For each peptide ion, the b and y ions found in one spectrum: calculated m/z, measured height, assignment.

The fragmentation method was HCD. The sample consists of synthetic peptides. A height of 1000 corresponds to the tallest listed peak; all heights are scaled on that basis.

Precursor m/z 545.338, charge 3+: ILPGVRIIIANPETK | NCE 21
    147.1128 1 = y1
    227.1754 156 = b2
    248.1605 8 = y2
    294.6530 1 = y5^2
    318.7132 7 = b6^2
    375.2552 7 = b7^2
    386.7136 3 = y7^2
    431.7973 1 = b8^2
    474.2558 6 = y4
    588.2988 3 = y5
    627.3824 3 = y11^2
    636.4191 3 = b6
    655.8932 16 = y12^2
    659.3359 8 = y6
    704.4196 1000 = y13^2
    749.5032 2 = b7
    760.9616 16 = y14^2
    772.4199 7 = y7

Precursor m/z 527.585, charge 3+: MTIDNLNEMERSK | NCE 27
    147.1128 14 = y1
    195.6266 4 = y3^2
    233.0954 178 = b2
    234.1448 10 = y2
    325.6682 12 = y5^2
    390.1895 7 = y6^2
    390.2459 27 = y3
    447.2109 19 = y7^2
    461.2065 6 = b4
    503.7529 28 = y8^2
    519.2885 37 = y4
    560.7744 163 = y9^2
    575.2494 16 = b5
    618.2879 469 = y10^2
    650.3290 66 = y5
    674.8299 1000 = y11^2
    688.3334 5 = b6
    717.8212 6 = b12^2
    725.3538 994 = y12^2
    779.3716 49 = y6
    893.4146 103 = y7
    1006.4986 21 = y8
    1120.5415 20 = y9
    1235.5685 34 = y10

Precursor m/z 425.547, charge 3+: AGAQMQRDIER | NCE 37
    129.0659 487 = b2
    175.1190 1000 = y1
    200.1030 225 = b3
    304.1616 124 = y2
    344.6905 51 = y5^2
    408.7198 115 = y6^2
    417.2456 440 = y3
    474.2400 383 = y7^2
    532.2725 215 = y4
    538.2693 297 = y8^2
    573.7878 245 = y9^2
    602.2986 618 = y10^2

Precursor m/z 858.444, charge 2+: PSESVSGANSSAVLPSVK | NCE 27
    147.1128 58 = y1
    185.0921 95 = b2
    246.1812 49 = y2
    314.1347 224 = b3
    333.2133 42 = y3
    401.1667 230 = b4
    430.2660 1000 = y4
    500.2351 162 = b5
    543.3501 275 = y5
    587.2672 128 = b6
    642.4185 55 = y6
    644.2886 23 = b7
    713.4556 50 = y7
    715.3257 48 = b8
    800.4876 82 = y8
    829.3687 34 = b9
    887.5197 112 = y9
    916.4007 29 = b10
    1001.5626 185 = y10
    1003.4327 16 = b11
    1072.5997 118 = y11
    1074.4698 42 = b12
    1129.6212 289 = y12
    1173.5382 106 = b13
    1216.6532 680 = y13
    1286.6223 177 = b14
    1315.7216 102 = y14
    1402.7537 114 = y15
    1470.7070 18 = b16
    1531.7963 43 = y16
    1618.8282 25 = y17

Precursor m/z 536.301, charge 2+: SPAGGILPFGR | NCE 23
    175.1190 79 = y1
    185.0921 412 = b2
    256.1292 405 = b3
    313.1506 143 = b4
    370.1721 179 = b5
    444.2585 87 = y9^2
    476.2616 1000 = y4
    483.2562 404 = b6
    492.7849 597 = y10^2
    589.3456 573 = y5
    596.3402 458 = b7
    702.4297 178 = y6
    759.4512 281 = y7
    816.4727 644 = y8
    887.5098 490 = y9

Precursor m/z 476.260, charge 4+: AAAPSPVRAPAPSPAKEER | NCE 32
    143.0815 642 = b2
    175.1190 89 = y1
    214.1186 119 = b3
    304.1616 116 = y2
    365.1981 426 = y6^2
    408.7141 26 = y7^2
    433.2041 58 = y3
    457.2405 187 = y8^2
    502.2792 487 = y14^3
    531.2899 354 = y15^3
    541.2855 34 = y10^2
    561.2991 106 = y4
    563.6408 655 = y16^3
    587.3198 162 = y17^3
    587.3224 162 = b13^2
    632.3362 95 = y5
    654.8546 28 = y12^2
    729.3890 372 = y6
    752.9152 1000 = y14^2
    796.4312 525 = y15^2
    816.4210 100 = y7
    844.9576 105 = y16^2
    913.4738 104 = y8

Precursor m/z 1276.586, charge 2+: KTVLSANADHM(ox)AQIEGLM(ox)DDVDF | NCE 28
    281.1132 115 = y2
    329.2183 194 = b3
    442.3024 231 = b4
    529.3344 178 = b5
    600.3715 167 = b6
    692.3379 153 = b13^2
    714.4145 131 = b7
    748.8799 106 = b14^2
    757.2709 225 = y6
    785.4516 186 = b8
    813.4012 192 = b15^2
    841.9120 287 = b16^2
    898.4540 365 = b17^2
    900.4785 444 = b9
    927.3764 239 = y8
    971.9717 172 = b18^2
    1029.4851 504 = b19^2
    1037.5375 251 = b10
    1056.4191 149 = y9
    1086.9987 825 = b20^2
    1136.5328 876 = b21^2
    1194.0463 1000 = b22^2
    1383.6686 220 = b13
    1496.7526 126 = b14

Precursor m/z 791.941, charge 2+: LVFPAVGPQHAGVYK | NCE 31
    147.1128 138 = y1
    213.1598 753 = b2
    310.1761 147 = y2
    360.2282 62 = b3
    450.2403 77 = y8^2
    466.2660 74 = y4
    478.7511 126 = y9^2
    528.2853 232 = y10^2
    537.3031 74 = y5
    563.8038 61 = y11^2
    612.3302 1000 = y12^2
    674.3621 132 = y6
    685.8644 521 = y13^2
    899.4734 318 = y8
    956.4948 831 = y9
    1055.5632 253 = y10
    1126.6003 244 = y11
    1223.6531 761 = y12
    1370.7216 121 = y13

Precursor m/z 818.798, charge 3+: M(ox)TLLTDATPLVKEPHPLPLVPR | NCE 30
    175.1190 145 = y1
    249.0903 1000 = b2
    272.1717 183 = y2
    362.1744 738 = b3
    475.2585 110 = b4
    513.3163 104 = y9^2
    581.3770 214 = y5
    791.5138 459 = y7
    796.4878 323 = y14^2
    847.0116 200 = y15^2
    882.5302 168 = y16^2
    940.0436 173 = y17^2
    960.4706 98 = b9
    990.5675 365 = y18^2
    1025.6255 414 = y9
    1047.1095 223 = y19^2
    1154.6681 250 = y10
    1282.7631 83 = y11

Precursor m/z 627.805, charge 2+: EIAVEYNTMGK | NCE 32
    147.1128 106 = y1
    204.1343 177 = y2
    243.1339 391 = b2
    314.1711 263 = b3
    335.1747 185 = y3
    357.1680 15 = y6^2
    413.2395 41 = b4
    436.2224 216 = y4
    471.2235 21 = y8^2
    506.7420 14 = y9^2
    550.2654 237 = y5
    713.3287 589 = y6
    842.3713 1000 = y7
    941.4397 363 = y8
    1012.4768 767 = y9

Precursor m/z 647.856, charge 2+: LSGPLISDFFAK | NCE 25
    147.1128 54 = y1
    201.1234 203 = b2
    218.1499 65 = y2
    258.1448 25 = b3
    355.1976 98 = b4
    365.2183 44 = y3
    414.2185 2 = y7^2
    468.2816 212 = b5
    470.7606 12 = y8^2
    512.2867 84 = y4
    519.2869 688 = y9^2
    547.7977 757 = y10^2
    581.3657 156 = b6
    591.3137 166 = y11^2
    627.3137 99 = y5
    668.3978 8 = b7
    714.3457 1000 = y6
    783.4247 15 = b8
    827.4298 463 = y7
    930.4931 9 = b9
    940.5139 129 = y8
    1037.5667 119 = y9
    1077.5615 12 = b10
    1094.5880 283 = y10
    1148.5986 8 = b11
    1181.6201 168 = y11

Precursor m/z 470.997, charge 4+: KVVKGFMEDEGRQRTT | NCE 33
    120.0655 196 = y1
    221.1132 16 = y2
    228.1707 116 = b2
    240.1367 17 = y6^3
    327.2391 42 = b3
    330.2156 14 = b6^2
    359.7014 327 = y6^2
    377.2143 23 = y3
    408.1875 12 = y10^3
    424.2227 523 = y7^2
    455.3340 18 = b4
    481.7361 242 = y8^2
    505.2729 54 = y4
    512.3555 15 = b5
    517.7706 19 = b9^2
    518.9158 407 = y13^3
    546.2574 632 = y9^2
    551.9386 157 = y14^3
    584.9614 288 = y15^3
    611.7776 615 = y10^2
    659.4239 17 = b6
    685.3119 164 = y11^2
    713.8226 1000 = y12^2
    777.8701 538 = y13^2
    827.4043 51 = y14^2